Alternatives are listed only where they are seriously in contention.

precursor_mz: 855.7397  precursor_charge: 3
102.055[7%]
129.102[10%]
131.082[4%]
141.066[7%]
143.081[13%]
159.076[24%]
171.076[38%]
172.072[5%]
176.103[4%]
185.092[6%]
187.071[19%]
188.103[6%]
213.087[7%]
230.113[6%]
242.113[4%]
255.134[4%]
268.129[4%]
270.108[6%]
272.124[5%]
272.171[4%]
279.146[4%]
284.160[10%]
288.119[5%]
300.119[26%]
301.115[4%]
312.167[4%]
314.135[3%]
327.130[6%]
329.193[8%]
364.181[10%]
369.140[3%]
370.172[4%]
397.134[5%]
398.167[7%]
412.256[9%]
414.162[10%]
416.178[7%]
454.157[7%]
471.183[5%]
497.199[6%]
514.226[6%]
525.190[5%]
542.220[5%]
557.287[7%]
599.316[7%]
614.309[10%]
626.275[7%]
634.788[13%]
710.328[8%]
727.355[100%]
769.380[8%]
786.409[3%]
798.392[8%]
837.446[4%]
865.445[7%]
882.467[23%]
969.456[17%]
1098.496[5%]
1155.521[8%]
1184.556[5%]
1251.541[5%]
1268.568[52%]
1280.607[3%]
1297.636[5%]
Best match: GETGAP[Oxidation]GLKGENGLP[Oxidation]GENGAP[Oxidation]GPMGPR (65%); or another sequence or form (35%)
Observed mass: 2564.197 Da
Fragment annotation: 102.055 -> Imm-E | 143.081 -> int. P[Oxidation]G-CO | 159.076 -> a2 | 171.076 -> int. P[Oxidation]G | 172.072 -> int. NG | 185.092 -> int. AP[Oxidation] | 187.071 -> b2 | 230.113 -> int. TGA | 242.113 -> int. GAP[Oxidation] | 268.129 -> int. P[Oxidation]GP | 270.108 -> b3-H2O | 272.171 -> y2 | 279.146 -> y5^2 | 284.160 -> int. P[Oxidation]GL | 288.119 -> b3 | 300.119 -> int. P[Oxidation]GE | 301.115 -> int. GEN | 312.167 -> y3-NH3 | 327.130 -> b4-H2O | 329.193 -> y3 | 364.181 -> y7^2 | 398.167 -> b5-H2O | 412.256 -> int. P[Oxidation]GLK | 414.162 -> int. P[Oxidation]GEN | 416.178 -> b5 | 471.183 -> int. P[Oxidation]GENG | 542.220 -> int. P[Oxidation]GENGA | 557.287 -> y5 | 614.309 -> y6 | 626.275 -> y13-NH3^2 | 634.788 -> y13^2 | 710.328 -> y7-NH3 | 727.355 -> y7 | 798.392 -> y8 | 969.456 -> y10 | 1098.496 -> y11 | 1155.521 -> y12 | 1184.556 -> b13 | 1251.541 -> y13-NH3 | 1268.568 -> y13 | 1280.607 -> b14-NH3 | 1297.636 -> b14

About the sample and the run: This one is from Homo sapiens. Sample conditions: material: Achilles tendon; extract: interfascicular matrix (laser capture). Cleaved with trypsin. Acquisition instrument: Q Exactive.